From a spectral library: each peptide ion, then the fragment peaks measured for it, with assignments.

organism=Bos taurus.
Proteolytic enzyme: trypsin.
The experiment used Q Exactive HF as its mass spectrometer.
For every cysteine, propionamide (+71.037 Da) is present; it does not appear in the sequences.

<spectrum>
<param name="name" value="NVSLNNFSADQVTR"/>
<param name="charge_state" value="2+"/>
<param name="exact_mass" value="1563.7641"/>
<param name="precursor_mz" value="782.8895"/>
<mz_array>138.055 149.206 169.096 186.124 204.085 212.956 212.979 214.118 230.898 235.119 276.166 283.141 503.288 618.321 683.423 689.358 776.391 923.456 924.472 1037.506 1087.841 1151.540 1152.559 1265.627 1351.647</mz_array>
<intensity_array>121 104 148 1000 147 292 311 715 120 134 263 424 299 164 133 299 881 459 142 423 151 645 166 163 562</intensity_array>
<assignment>"" "" "" "a2" "" "" "" "b2" "" "" "y2" "b3-H2O" "y4" "y5" "" "y6" "y7" "y8" "" "y9" "" "y10" "" "" "y12"</assignment>
</spectrum>
ID confidence: 99%

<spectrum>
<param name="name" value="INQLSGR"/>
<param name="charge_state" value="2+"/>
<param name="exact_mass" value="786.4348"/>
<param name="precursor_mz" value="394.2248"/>
<mz_array>56.050 70.066 72.081 84.045 84.081 86.097 88.040 101.071 102.055 110.071 120.081 129.066 129.102 130.087 136.076 147.112 152.071 158.091 175.119 183.112 185.166 197.128 211.107 212.977 216.134 217.098 228.133 234.144 244.092 262.118 319.171 397.207 432.256 502.220 517.231 526.248 560.313 623.264 640.296 674.358</mz_array>
<intensity_array>52 128 89 82 188 853 40 213 82 79 1000 101 348 50 90 120 49 36 97 67 41 41 40 89 37 72 44 116 66 45 152 95 105 40 42 86 115 85 94 67</intensity_array>
<assignment>"" "" "" "imm(Q-NH3)" "" "imm(L/I)" "" "imm(Q)" "" "" "" "" "" "" "" "" "" "y1-NH3" "y1" "" "" "" "b2-NH3" "" "" "" "b2" "" "" "" "y3" "" "y4" "" "" "" "y5" "" "" "y6"</assignment>
</spectrum>
ID confidence: 98%

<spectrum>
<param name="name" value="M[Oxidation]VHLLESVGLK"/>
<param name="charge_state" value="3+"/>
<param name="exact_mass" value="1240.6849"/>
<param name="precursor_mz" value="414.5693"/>
<mz_array>86.097 102.055 110.072 116.071 120.081 129.102 130.086 136.076 143.118 147.113 159.113 171.113 175.119 187.108 201.123 209.091 212.974 230.113 244.131 259.677 260.198 288.203 317.218 320.172 338.195 344.975 384.169 387.231 403.232 416.284 433.256 436.274 497.253 503.320 546.339 549.360 610.339 614.353 632.362 642.454</mz_array>
<intensity_array>1000 198 57 48 146 181 156 80 64 273 263 51 132 126 73 46 150 41 94 159 58 133 320 121 42 45 114 42 48 97 377 47 116 218 51 83 54 89 213 168</intensity_array>
<assignment>"imm(L/I)" "imm(E)" "imm(H)" "" "" "y1-H2O" "y1-NH3" "" "int(GL-CO)" "y1" "y3(2+)" "int(GL)" "" "int(SV)" "" "" "" "" "int(SVG)" "" "y2" "" "y3" "b3-CH4SO" "" "" "b3" "" "" "y4" "b4-CH4SO" "" "b4" "y5" "b5-CH4SO" "" "b5" "y6-H2O" "y6" ""</assignment>
</spectrum>
ID confidence: 99%

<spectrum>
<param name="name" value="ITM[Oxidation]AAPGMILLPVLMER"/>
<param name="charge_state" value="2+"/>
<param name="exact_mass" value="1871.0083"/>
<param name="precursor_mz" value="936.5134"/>
<mz_array>136.076 152.079 152.192 175.119 219.079 244.129 249.090 290.116 320.127 330.110 344.163 362.174 363.171 373.154 391.164 399.202 405.217 415.201 433.209 440.252 459.230 476.253 486.237 504.246 512.287 718.386 744.407 857.497 881.453 970.573 973.541 980.511 1083.666 1214.703 1271.742 1368.772 1439.808 1443.780 1510.841 1511.863</mz_array>
<intensity_array>42 42 31 50 96 63 50 70 99 31 41 68 40 86 220 30 40 30 134 45 31 77 67 115 42 61 201 69 100 82 40 50 63 30 33 1000 65 32 37 36</intensity_array>
<assignment>"" "" "" "y1" "int(M[Oxidation]A)" "" "int(TM[Oxidation])" "int(M[Oxidation]AA)" "int(TM[Oxidation]A)" "" "b3-H2O" "b3" "" "" "int(TM[Oxidation]AA)" "" "a4" "b4-H2O" "b4" "b5-CH4SO" "" "a5" "b5-H2O" "b5" "int(PGMIL)" "" "y6" "y7" "" "y8" "" "" "y9" "y10" "y11" "y12" "y13" "" "y14" ""</assignment>
</spectrum>
ID confidence: 99%